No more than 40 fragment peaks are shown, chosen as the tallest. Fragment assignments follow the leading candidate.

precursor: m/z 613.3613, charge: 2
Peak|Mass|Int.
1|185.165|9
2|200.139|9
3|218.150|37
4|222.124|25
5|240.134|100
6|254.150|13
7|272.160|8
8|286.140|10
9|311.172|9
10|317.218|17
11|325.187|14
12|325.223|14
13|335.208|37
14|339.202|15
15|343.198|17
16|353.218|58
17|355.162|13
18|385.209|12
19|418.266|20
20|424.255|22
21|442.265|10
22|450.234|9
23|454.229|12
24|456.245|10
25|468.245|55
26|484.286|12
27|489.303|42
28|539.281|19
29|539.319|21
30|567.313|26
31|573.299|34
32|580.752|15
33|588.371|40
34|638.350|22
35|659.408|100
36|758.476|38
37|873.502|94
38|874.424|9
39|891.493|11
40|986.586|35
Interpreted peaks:
218.150  y2
317.218  y3
418.266  y4
489.303  y5
588.371  y6
659.408  y7
758.476  y8
873.502  y9
986.586  y10
240.134  b2
353.218  b3
468.245  b4
567.313  b5
638.350  b6
200.139  y2-H2O
222.124  b2-H2O
335.208  b3-H2O
450.234  b4-H2O
891.493  b9-H2O
325.223  a3
539.319  a5
254.150  internal VAT-H2O
272.160  internal VAT
286.140  internal DVA
343.198  internal AVAT
385.209  internal DVAV
Candidates, best first:
* (-17.03)-QKIDVAVATVAK (almost certain, 99%)
Mods: cyclisation to pyroglutamate on the N-terminus
Calculated mass: 1224.7078 Da
Error: +0.2 ppm
Share of listed intensity explained: 81%
Bonds covered: 9 of 11
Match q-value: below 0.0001
Source protein: Outer membrane protein OmpH (ompH, Q8KFR8)
Species: Chlorobaculum tepidum
Neutral mass: 1224.708 Da

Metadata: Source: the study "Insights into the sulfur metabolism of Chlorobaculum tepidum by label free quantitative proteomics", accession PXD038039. Sample origin: Chlorobaculum tepidum TLS. Conditions of this sample: material: whole cell lysate; time: 40 hours post incubation. Digestion was done with trypsin. Fragmentation type: HCD.